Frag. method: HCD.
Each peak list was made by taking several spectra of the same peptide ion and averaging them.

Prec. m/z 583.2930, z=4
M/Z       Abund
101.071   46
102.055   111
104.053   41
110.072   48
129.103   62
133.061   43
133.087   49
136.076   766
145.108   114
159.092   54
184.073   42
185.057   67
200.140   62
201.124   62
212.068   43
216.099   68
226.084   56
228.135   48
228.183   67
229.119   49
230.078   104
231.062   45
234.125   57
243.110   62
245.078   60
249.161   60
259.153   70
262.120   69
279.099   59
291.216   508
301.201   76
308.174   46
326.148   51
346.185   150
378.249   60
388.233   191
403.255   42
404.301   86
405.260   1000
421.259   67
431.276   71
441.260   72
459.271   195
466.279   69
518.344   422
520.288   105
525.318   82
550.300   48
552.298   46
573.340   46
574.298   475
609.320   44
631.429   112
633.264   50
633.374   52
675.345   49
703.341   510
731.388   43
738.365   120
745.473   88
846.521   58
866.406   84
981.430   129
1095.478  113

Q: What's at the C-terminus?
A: K, that is, lysine.

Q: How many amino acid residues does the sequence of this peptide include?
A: 17 residues long.

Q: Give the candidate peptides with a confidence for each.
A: (itraq4)-NSIDEYDNFNQTNLLNK(itraq4)
Match probability: 99%
Alternatives: none found

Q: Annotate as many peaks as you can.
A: 101.071 = Q immonium, 102.055 = E immonium, 136.076 = Y immonium, 145.108 = cleaved tag, 200.140 = int NL-CO, 201.124 = int SI, 216.099 = int TN, 228.135 = int NL, 229.119 = int ID, 230.078 = int DN, 234.125 = int NF-CO, 243.110 = int NQ, 245.078 = int DE, 259.153 = b1, 262.120 = int NF, 279.099 = int YD, 291.216 = y1, 346.185 = b2, 388.233 = y2-NH3, 405.260 = y2, 431.276 = a3, 441.260 = b3-H2O, 459.271 = b3, 518.344 = y3, 574.298 = b4, 631.429 = y4, 675.345 = a5, 703.341 = b5, 745.473 = y5, 846.521 = y6, 866.406 = b6, 981.430 = b7, 1095.478 = b8

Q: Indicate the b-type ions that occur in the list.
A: b1, b2, b3, b4, b5, b6, b7 and b8.